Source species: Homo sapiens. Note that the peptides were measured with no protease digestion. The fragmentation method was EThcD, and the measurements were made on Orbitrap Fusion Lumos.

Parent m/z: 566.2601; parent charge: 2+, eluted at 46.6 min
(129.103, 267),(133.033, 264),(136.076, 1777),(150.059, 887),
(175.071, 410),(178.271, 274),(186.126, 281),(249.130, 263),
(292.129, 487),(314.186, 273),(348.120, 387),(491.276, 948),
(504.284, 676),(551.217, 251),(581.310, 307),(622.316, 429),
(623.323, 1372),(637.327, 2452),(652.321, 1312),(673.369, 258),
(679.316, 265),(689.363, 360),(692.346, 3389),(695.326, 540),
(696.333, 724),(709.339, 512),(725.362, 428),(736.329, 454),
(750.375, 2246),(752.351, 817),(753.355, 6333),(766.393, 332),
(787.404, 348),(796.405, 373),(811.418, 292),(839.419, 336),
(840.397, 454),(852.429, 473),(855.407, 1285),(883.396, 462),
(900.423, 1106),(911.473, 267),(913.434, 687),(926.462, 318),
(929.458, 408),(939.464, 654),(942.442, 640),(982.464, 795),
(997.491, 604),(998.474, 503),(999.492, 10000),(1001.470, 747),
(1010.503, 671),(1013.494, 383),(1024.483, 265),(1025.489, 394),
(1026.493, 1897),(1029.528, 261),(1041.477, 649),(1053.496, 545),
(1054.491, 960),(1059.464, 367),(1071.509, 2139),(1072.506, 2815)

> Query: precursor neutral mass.
1130.506 Da, from (m/z − 1.00728) × 2.

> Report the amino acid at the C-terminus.
Methionine [M].

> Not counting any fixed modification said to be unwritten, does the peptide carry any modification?
No reportable modification.

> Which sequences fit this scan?
1) DSYQGKGFVM (99%)

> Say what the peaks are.
imm. Y at 136.076, y1 at 150.059, a2 at 175.071, GK internal at 186.126, y2 at 249.130, YQ internal at 292.129, b3-H2O at 348.120, b5 at 551.217, y5 at 581.310, z6 at 622.316, z6+H at 623.323, c6-H at 695.326, c6 at 696.333, b7 at 736.329, z7 at 750.375, c7-H at 752.351, c7 at 753.355, y7 at 766.393, a8 at 855.407, b8 at 883.396, c8 at 900.423, z8 at 913.434, y8 at 929.458, b9 at 982.464, y9-H2O at 998.474, c9 at 999.492

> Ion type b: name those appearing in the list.
b5, b7, b8 and b9.

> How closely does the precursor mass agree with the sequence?
Taking 566.2606 as the calculated m/z, the error equals -0.9 ppm.